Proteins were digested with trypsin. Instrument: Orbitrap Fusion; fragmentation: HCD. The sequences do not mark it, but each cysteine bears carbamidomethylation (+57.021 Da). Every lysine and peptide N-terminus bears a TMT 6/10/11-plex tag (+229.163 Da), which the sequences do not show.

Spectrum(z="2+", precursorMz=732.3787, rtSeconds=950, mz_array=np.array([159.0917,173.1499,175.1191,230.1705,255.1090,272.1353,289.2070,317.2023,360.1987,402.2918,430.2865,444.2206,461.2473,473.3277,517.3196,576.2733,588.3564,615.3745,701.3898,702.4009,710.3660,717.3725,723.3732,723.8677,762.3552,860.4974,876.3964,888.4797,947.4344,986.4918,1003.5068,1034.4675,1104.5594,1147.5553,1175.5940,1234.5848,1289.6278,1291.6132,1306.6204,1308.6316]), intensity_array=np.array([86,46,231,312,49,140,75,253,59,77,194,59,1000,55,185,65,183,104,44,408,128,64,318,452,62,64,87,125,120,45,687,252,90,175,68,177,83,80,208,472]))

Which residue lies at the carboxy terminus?
Arginine (R).

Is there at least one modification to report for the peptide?
No modification to report.

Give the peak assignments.
175.12: y1 +R, 360.20: y3 +AN, 461.25: y4 +T, 576.27: y5 +D, 762.36: y6 +W, 876.40: y7 +N, 947.43: y8 +A, 1034.47: y9 +S, 1147.56: y10 +L, 317.20: b1 +S, 430.29: b2 +L, 517.32: b3 +S, 588.36: b4 +A, 702.40: b5 +N, 888.48: b6 +W, 1003.51: b7 +D, 1104.56: b8 +T, 1175.59: b9 +A, 1289.63: b10 +N, 272.14: y2-17, 444.22: y4-17, 289.21: a1, 402.29: a2, 723.37: parent-18^2, 723.87: parent-17^2, 159.09: Imm-W, 230.17: cleaved tag

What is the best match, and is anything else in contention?
SLSANWDTANR
Match confidence: 0.99

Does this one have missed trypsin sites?
It has none.

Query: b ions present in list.
b1, b2, b3, b4, b5, b6, b7, b8, b9 and b10.